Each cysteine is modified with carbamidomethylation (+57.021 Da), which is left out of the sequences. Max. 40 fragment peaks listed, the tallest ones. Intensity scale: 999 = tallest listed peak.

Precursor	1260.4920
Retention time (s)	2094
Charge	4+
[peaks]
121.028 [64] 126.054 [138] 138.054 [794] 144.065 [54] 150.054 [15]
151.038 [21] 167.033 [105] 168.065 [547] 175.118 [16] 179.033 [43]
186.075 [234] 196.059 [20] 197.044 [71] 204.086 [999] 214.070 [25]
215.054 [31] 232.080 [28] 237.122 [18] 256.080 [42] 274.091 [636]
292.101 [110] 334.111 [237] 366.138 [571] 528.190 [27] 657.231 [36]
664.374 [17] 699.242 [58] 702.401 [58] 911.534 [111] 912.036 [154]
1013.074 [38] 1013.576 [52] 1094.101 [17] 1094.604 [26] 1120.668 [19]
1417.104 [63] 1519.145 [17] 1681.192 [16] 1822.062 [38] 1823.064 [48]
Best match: unidentified
Measured neutral mass: 5037.939 Da

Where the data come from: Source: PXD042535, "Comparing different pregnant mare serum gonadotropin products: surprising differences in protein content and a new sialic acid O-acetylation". Source species: Equus caballus. The sample: material: pregnant mare serum gonadotropin product; product: company A. Digested with trypsin. Spectra from Q Exactive.